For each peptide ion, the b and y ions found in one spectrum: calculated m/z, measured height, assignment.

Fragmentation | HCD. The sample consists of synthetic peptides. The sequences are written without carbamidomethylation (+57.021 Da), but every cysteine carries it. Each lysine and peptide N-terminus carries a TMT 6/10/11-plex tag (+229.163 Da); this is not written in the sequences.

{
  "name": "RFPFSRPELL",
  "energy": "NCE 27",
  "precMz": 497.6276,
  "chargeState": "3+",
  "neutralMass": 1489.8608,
  "ms2": [[132.102, 100, "y1"], [193.639, 48, "b1^2"], [245.186, 48, "y2"], [267.173, 64, "b2^2"], [386.271, 92, "b1"], [389.234, 32, "b4^2"], [471.281, 36, "y4"], [510.801, 44, "b6^2"], [623.848, 36, "b8^2"], [680.390, 32, "b9^2"], [714.414, 52, "y6"], [861.483, 16, "y7"], [958.536, 52, "y8"]]
}

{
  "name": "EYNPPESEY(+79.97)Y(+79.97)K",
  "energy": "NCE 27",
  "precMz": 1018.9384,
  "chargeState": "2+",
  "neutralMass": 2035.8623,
  "ms2": [[359.213, 14, "b1"], [376.276, 6, "y1"], [522.276, 20, "b2"], [619.305, 3, "y2"], [636.319, 100, "b3"], [701.283, 6, "y8^2"], [733.372, 4, "b4"], [862.335, 3, "y3"], [959.467, 8, "b6"], [1046.499, 1, "b7"], [1078.410, 8, "y5"], [1175.542, 2, "b8"], [1207.452, 2, "y6"], [1401.558, 46, "y8"], [1515.601, 6, "y9"], [1678.664, 4, "y10"]]
}

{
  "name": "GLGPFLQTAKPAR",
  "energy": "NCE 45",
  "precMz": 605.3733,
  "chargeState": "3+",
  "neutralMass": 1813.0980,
  "ms2": [[172.108, 1, "y3^2"], [175.119, 34, "y1"], [246.156, 2, "y2"], [287.192, 30, "b1"], [343.209, 25, "y3"], [350.737, 2, "y4^2"], [386.256, 9, "y5^2"], [400.276, 25, "b2"], [436.779, 2, "y6^2"], [457.297, 100, "b3"], [500.809, 2, "y7^2"], [554.350, 7, "b4"], [557.351, 4, "y8^2"], [630.885, 2, "y9^2"], [679.411, 5, "y10^2"], [700.467, 5, "y4"], [701.418, 45, "b5"], [707.922, 6, "y11^2"], [736.456, 2, "b10^2"], [764.464, 1, "y12^2"], [771.504, 12, "y5"], [814.502, 12, "b6"], [820.500, 2, "b12^2"], [872.552, 14, "y6"], [942.561, 6, "b7"], [1000.610, 15, "y7"], [1043.609, 3, "b8"], [1113.694, 9, "y8"], [1260.763, 6, "y9"], [1357.815, 3, "y10"], [1414.837, 3, "y11"]]
}